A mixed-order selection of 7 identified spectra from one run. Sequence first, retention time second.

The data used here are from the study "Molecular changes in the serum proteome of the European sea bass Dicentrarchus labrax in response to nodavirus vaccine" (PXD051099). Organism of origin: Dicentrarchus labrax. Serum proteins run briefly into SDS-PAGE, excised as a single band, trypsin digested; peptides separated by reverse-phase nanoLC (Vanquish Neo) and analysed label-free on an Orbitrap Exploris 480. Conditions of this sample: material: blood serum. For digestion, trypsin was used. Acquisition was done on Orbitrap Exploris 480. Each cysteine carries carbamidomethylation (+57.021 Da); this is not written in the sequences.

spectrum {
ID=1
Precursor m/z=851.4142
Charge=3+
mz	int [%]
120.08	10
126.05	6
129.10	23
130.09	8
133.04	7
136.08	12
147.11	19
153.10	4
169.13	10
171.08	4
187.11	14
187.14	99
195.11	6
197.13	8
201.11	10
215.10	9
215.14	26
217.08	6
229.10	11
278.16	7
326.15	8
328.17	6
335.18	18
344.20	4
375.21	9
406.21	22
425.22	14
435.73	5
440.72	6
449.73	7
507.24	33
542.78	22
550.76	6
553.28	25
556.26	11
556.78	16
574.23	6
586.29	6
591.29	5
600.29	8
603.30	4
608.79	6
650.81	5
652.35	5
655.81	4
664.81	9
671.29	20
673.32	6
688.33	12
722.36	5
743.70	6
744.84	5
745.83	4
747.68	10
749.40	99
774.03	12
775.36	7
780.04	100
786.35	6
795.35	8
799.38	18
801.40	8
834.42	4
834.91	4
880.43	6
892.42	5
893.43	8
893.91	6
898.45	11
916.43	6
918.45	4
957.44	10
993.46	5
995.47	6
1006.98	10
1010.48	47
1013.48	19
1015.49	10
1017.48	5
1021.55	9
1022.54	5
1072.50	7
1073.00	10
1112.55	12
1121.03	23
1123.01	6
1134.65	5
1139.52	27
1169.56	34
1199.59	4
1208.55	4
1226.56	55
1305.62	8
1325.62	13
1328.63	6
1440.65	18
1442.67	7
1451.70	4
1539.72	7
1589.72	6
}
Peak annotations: 147.11 = y1, 278.16 = y2, 335.18 = y3, 406.21 = y4, 553.28 = y5, 652.35 = y6, 749.40 = y7, 375.21 = y7²⁺, 1010.48 = y9, 1139.52 = y10, 1226.56 = y11, 1325.62 = y12, 1440.65 = y13, 1539.72 = y14, 834.42 = y15²⁺, 957.44 = y17²⁺, 1006.98 = y18²⁺, 1072.50 = y19²⁺, 1121.03 = y20²⁺, 747.68 = y20³⁺, 1169.56 = y21²⁺, 780.04 = y21³⁺, 215.14 = b2, 129.10 = y1-H2O, 130.09 = y1-NH3, 993.46 = y9-NH3, 1208.55 = y11-H2O, 197.13 = b2-H2O, 893.43 = b16-H2O²⁺, 893.91 = b16-NH3²⁺, 187.14 = a2, 195.11 = PP internal, 201.11 = PM-CO internal, 215.10 = VD internal, 217.08 = SE internal, 229.10 = PM internal, 326.15 = PPM internal, 328.17 = PMV internal, 344.20 = PVF internal, 425.22 = PPMV internal, 556.26 = PPMVM internal, 603.30 = PVFAGM internal, 671.29 = PPMVMD internal, 120.08 = imm(F), 133.04 = imm(C(cam)), 1073.00 = y19²⁺ isotope
Proposed sequence: TIPPMVMDKVDVSECTPVFAGMK
Confidence: 99%
tR = 80.4 min

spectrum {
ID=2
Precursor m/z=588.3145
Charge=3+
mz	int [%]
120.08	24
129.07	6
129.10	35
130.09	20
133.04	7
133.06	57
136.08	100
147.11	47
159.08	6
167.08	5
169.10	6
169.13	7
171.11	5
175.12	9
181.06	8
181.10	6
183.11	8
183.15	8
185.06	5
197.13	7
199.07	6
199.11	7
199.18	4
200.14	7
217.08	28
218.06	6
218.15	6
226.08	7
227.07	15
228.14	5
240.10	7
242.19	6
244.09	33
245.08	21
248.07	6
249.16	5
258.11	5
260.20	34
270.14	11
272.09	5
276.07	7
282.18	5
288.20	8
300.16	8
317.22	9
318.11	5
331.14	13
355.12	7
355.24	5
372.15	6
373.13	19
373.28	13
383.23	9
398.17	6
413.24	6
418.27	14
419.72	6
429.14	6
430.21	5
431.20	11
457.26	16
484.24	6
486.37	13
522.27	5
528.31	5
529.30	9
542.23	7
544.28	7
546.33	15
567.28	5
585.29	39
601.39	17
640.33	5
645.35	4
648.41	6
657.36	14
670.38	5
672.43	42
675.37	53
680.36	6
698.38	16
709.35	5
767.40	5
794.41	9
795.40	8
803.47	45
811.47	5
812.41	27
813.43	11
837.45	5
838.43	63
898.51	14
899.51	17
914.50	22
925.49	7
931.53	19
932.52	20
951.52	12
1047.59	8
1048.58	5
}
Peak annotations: 147.11 = y1, 260.20 = y2, 317.22 = y3, 418.27 = y4, 546.33 = y5, 675.37 = y6, 838.43 = y7, 419.72 = y7²⁺, 951.52 = y8, 199.11 = b2, 270.14 = b3, 383.23 = b4, 585.29 = b6, 698.38 = b7, 812.41 = b8, 925.49 = b9, 129.10 = y1-H2O, 130.09 = y1-NH3, 242.19 = y2-H2O, 528.31 = y5-H2O, 529.30 = y5-NH3, 657.36 = y6-H2O, 181.10 = b2-H2O, 567.28 = b6-H2O, 680.36 = b7-H2O, 794.41 = b8-H2O, 795.40 = b8-NH3, 171.11 = a2, 355.24 = a4, 670.38 = a7, 159.08 = TG internal, 169.10 = PA internal, 200.14 = LN-CO internal, 228.14 = LN internal, 240.10 = EQ-H2O internal, 258.11 = EQ internal, 282.18 = PAI internal, 484.24 = PAISD internal, 136.08 = imm(Y)
Proposed sequence: TPAISDLNLYEQTGLK
Confidence: 99%
Looks chimeric with: DCSYFQLIK [z=2] - 276.07 = b2, 373.28 = y3, 648.41 = y5, 811.47 = y6, 898.51 = y7
tR = 73.8 min

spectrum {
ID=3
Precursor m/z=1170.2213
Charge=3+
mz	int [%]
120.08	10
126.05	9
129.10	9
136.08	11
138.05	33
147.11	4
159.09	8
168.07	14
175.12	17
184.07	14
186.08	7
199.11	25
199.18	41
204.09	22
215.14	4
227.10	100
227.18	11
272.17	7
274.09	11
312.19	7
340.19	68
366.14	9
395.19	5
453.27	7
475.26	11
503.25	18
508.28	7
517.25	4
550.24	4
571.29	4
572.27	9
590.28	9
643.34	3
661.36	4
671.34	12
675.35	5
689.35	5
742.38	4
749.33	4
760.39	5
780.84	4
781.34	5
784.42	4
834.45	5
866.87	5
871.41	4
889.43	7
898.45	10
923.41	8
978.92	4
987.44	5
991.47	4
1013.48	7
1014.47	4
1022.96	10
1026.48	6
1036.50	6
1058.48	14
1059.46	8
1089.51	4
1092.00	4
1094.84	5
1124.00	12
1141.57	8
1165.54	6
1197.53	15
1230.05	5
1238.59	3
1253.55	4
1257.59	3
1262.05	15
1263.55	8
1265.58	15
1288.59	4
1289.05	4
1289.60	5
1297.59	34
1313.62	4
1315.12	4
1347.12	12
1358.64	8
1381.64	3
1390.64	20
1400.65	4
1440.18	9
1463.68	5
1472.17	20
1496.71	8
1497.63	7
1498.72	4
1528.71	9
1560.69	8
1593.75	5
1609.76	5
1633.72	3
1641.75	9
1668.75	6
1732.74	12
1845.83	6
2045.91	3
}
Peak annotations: 175.12 = y1, 784.42 = y6, 898.45 = y7, 1013.48 = y8, 1141.57 = y9, 571.29 = y9²⁺, 1313.62 = y11, 1400.65 = y12, 1560.69 = y13, 780.84 = y13²⁺, 1732.74 = y15, 866.87 = y15²⁺, 1845.83 = y16, 923.41 = y16²⁺, 987.44 = y17²⁺, 1022.96 = y18²⁺, 1058.48 = y19²⁺, 1124.00 = y20²⁺, 1197.53 = y21²⁺, 1262.05 = y22²⁺, 1297.59 = y23²⁺, 1347.12 = y24²⁺, 1390.64 = y25²⁺, 1472.17 = y26²⁺, 1528.71 = y27²⁺, 1641.75 = y29²⁺, 227.18 = b2, 453.27 = b4, 834.45 = y7-CH4SO, 1238.59 = y10-H2O, 1668.75 = y15-CH4SO, 978.92 = y17-NH3²⁺, 1026.48 = y19-CH4SO²⁺, 1092.00 = y20-CH4SO²⁺, 1165.54 = y21-CH4SO²⁺, 1253.55 = y22-NH3²⁺, 1265.58 = y23-CH4SO²⁺, 1289.05 = y23-NH3²⁺, 1315.12 = y24-CH4SO²⁺, 1381.64 = y25-H2O²⁺, 1496.71 = y27-CH4SO²⁺, 1609.76 = y29-CH4SO²⁺, 199.18 = a2, 340.19 = IPE internal, 503.25 = PEIY internal, 590.28 = PEIYS internal, 689.35 = PEIYSV internal, 120.08 = imm(F), 136.08 = imm(Y), 781.34 = y13²⁺ isotope
Proposed sequence: LIPEIYSVAEFMAAQLGDCSGDKDNTFM(+15.99)TLR
Confidence: 99%
tR = 99.4 min

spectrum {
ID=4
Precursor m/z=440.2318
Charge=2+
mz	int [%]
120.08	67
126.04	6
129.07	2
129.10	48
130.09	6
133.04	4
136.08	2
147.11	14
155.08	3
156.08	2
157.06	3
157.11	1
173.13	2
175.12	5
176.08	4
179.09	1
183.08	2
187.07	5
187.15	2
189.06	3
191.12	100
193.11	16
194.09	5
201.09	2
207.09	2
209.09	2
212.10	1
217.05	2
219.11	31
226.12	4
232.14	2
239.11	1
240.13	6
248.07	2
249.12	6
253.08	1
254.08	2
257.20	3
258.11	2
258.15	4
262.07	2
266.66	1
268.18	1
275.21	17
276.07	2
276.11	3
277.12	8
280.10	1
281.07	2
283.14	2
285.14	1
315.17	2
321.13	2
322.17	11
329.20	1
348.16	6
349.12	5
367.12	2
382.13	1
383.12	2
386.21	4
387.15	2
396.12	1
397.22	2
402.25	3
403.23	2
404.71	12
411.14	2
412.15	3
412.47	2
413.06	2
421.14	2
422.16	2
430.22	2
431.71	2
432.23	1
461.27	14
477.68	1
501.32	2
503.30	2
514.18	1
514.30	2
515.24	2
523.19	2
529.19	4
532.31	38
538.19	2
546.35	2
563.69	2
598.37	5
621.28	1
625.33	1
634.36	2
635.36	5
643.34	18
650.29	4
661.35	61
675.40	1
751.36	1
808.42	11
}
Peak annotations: 147.11 = y1, 275.21 = y2, 461.27 = y4, 532.31 = y5, 266.66 = y5²⁺, 661.35 = y6, 808.42 = y7, 404.71 = y7²⁺, 219.11 = b2, 348.16 = b3, 129.10 = y1-H2O, 130.09 = y1-NH3, 257.20 = y2-H2O, 514.30 = y5-H2O, 258.15 = y5-NH3²⁺, 643.34 = y6-H2O, 322.17 = y6-H2O²⁺, 191.12 = a2, 431.71 = precursor-NH3²⁺, 129.07 = AG internal, 183.08 = EA-H2O internal, 187.07 = GE internal, 201.09 = EA internal, 249.12 = FE-CO internal, 258.11 = EAG internal, 277.12 = FE internal, 315.17 = GEK internal, 386.21 = AGEK internal, 387.15 = EAGE internal, 120.08 = imm(F)
Proposed sequence: AFEAGEKK
Confidence: 98%
tR = 13.9 min

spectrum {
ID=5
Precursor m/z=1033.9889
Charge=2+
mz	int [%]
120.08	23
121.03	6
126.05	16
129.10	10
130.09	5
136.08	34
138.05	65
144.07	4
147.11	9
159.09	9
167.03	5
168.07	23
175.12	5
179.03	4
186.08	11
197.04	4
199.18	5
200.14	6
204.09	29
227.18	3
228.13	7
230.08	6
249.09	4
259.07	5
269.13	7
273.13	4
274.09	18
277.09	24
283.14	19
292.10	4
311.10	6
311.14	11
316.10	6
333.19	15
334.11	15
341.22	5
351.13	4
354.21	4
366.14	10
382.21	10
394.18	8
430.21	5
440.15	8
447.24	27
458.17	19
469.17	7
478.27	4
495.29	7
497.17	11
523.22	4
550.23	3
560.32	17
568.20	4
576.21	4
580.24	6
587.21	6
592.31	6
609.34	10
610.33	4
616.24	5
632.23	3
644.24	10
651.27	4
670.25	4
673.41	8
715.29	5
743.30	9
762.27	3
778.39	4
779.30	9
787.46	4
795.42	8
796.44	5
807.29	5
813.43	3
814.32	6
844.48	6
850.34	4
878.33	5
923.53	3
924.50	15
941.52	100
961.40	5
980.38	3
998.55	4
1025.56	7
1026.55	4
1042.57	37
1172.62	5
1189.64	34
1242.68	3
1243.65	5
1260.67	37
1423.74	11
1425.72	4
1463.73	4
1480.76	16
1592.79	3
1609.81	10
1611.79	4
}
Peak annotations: 147.11 = y1, 333.19 = y2, 447.24 = y3, 560.32 = y4, 673.41 = y5, 844.48 = y7, 941.52 = y8, 1042.57 = y9, 1189.64 = y10, 1260.67 = y11, 1423.74 = y12, 1480.76 = y13, 1609.81 = y14, 311.14 = b2, 458.17 = b3, 587.21 = b4, 644.24 = b5, 807.29 = b6, 878.33 = b7, 129.10 = y1-H2O, 130.09 = y1-NH3, 430.21 = y3-NH3, 924.50 = y8-NH3, 1172.62 = y10-NH3, 1242.68 = y11-H2O, 1243.65 = y11-NH3, 1463.73 = y13-NH3, 1592.79 = y14-NH3, 394.18 = b3-CH4SO, 523.22 = b4-CH4SO, 580.24 = b5-CH4SO, 283.14 = a2, 850.34 = a7, 199.18 = LL-CO internal, 200.14 = NL-CO internal, 227.18 = LL internal, 228.13 = NL internal, 249.09 = M(+15.99)E-CO internal, 259.07 = M(+15.99)E-H2O internal, 269.13 = PGN internal, 277.09 = M(+15.99)E internal, 311.10 = YM(+15.99) internal, 316.10 = M(+15.99)EG-H2O internal, 334.11 = M(+15.99)EG internal, 341.22 = NLL internal, 382.21 = PGNL internal, 440.15 = YM(+15.99)E internal, 495.29 = PGNLL internal, 497.17 = YM(+15.99)EG internal, 609.34 = PGNLLN internal, 120.08 = imm(F), 136.08 = imm(Y), 159.09 = imm(W)
Proposed sequence: FYM(+15.99)EGYAFTPGNLLNWK
Confidence: 99%
tR = 96.0 min

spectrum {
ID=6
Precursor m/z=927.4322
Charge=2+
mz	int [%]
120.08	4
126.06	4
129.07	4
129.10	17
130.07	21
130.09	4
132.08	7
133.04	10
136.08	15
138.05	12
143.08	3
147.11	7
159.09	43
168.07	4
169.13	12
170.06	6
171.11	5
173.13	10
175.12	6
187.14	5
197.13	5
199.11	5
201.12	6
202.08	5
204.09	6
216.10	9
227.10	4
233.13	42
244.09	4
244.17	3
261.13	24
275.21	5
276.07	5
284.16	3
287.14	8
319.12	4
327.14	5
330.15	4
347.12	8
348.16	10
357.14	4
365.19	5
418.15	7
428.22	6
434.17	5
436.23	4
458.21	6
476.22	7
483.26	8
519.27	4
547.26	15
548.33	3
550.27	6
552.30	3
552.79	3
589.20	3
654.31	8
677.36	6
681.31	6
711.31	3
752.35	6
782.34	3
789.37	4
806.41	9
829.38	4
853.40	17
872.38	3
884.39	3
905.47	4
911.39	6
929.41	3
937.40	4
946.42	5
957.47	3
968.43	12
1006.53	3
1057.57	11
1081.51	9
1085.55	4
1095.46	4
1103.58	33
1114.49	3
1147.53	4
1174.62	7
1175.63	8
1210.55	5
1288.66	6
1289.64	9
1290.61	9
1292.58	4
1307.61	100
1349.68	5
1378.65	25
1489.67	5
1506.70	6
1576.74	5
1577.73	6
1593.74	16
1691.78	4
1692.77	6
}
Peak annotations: 175.12 = y1, 436.23 = y3, 550.27 = y4, 681.31 = y5, 752.35 = y6, 853.40 = y7, 968.43 = y8, 1081.51 = y9, 1210.55 = y10, 1307.61 = y11, 654.31 = y11²⁺, 1378.65 = y12, 1506.70 = y13, 1593.74 = y14, 261.13 = b2, 348.16 = b3, 476.22 = b4, 547.26 = b5, 1489.67 = y13-NH3, 197.13 = b2-CH4SO, 284.16 = b3-CH4SO, 330.15 = b3-H2O, 458.21 = b4-H2O, 483.26 = b5-CH4SO, 233.13 = a2, 287.14 = SQA internal, 120.08 = imm(F)
Proposed sequence: M(+15.99)ISQAPELDTAMNFNR
Confidence: 99%
tR = 64.8 min

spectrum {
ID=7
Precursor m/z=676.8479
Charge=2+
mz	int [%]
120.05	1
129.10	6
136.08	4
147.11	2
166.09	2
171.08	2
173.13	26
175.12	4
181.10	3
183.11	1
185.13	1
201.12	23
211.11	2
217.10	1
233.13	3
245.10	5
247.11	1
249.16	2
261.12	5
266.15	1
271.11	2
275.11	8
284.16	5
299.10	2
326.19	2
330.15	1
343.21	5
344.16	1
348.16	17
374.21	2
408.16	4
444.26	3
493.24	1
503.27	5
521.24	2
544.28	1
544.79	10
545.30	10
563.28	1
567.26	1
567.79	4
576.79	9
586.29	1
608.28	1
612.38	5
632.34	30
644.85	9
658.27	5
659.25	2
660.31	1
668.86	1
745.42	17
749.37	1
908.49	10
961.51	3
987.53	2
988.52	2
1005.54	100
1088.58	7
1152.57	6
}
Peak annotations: 175.12 = y1, 343.21 = y3, 444.26 = y4, 632.34 = y6, 745.42 = y7, 908.49 = y8, 1005.54 = y9, 503.27 = y9²⁺, 1152.57 = y10, 576.79 = y10²⁺, 201.12 = b2, 348.16 = b3, 608.28 = b5, 987.53 = y9-H2O, 988.52 = y9-NH3, 1088.58 = y10-CH4SO, 544.79 = y10-CH4SO²⁺, 567.79 = y10-H2O²⁺, 183.11 = b2-H2O, 284.16 = b3-CH4SO, 330.15 = b3-H2O, 544.28 = b5-CH4SO, 173.13 = a2, 644.85 = precursor-CH4SO²⁺, 217.10 = M(+15.99)P-CO internal, 233.13 = PY-CO internal, 245.10 = M(+15.99)P internal, 247.11 = VM(+15.99) internal, 261.12 = PY internal, 374.21 = PYI internal, 408.16 = M(+15.99)PY internal, 521.24 = M(+15.99)PYI internal, 136.08 = imm(Y)
Proposed sequence: TVM(+15.99)PYISTTPAR
Confidence: 99%
tR = 37.3 min